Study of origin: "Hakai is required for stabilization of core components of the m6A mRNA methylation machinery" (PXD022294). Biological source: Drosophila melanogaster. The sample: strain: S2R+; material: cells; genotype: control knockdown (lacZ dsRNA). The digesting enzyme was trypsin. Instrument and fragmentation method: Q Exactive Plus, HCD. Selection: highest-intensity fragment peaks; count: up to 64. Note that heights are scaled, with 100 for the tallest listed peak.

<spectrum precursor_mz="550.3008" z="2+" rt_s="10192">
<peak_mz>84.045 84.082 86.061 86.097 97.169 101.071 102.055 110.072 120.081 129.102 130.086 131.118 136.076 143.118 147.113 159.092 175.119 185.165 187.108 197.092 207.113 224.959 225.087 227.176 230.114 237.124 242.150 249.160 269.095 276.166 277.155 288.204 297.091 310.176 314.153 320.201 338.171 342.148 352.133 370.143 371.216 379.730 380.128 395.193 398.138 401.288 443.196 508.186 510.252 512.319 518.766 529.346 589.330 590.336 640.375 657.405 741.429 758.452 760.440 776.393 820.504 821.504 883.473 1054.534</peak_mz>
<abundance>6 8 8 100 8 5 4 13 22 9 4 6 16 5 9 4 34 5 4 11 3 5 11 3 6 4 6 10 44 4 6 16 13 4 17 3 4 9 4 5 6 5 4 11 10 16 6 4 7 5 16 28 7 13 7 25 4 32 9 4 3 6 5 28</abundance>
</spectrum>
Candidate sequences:
1. C(+125.05)LTQQLLR (near certain)
Calculated monoisotopic mass: 1098.5856 Da
Error: +1.3 ppm
Share of listed intensity explained: 46%
Bond coverage: 6 of 7
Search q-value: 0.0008
From protein: Serine/threonine-protein kinase PITSLRE (Pitslre, Q9VPC0)
Protein's organism: Drosophila melanogaster
Neutral mass: 1098.587 Da
Peak annotations:
84.045: imm. Q-NH3
86.097: imm. L/I
101.071: imm. Q
175.119: y1
227.176: internal LL
230.114: internal TQ
242.150: internal QL
288.204: y2
314.153: a2
342.148: b2
371.216: y6-NH3(2+)
379.730: y6(2+)
401.288: y3
443.196: b3
512.319: y4-NH3
529.346: y4
640.375: y5-NH3
657.405: y5
741.429: y6-NH3
758.452: y6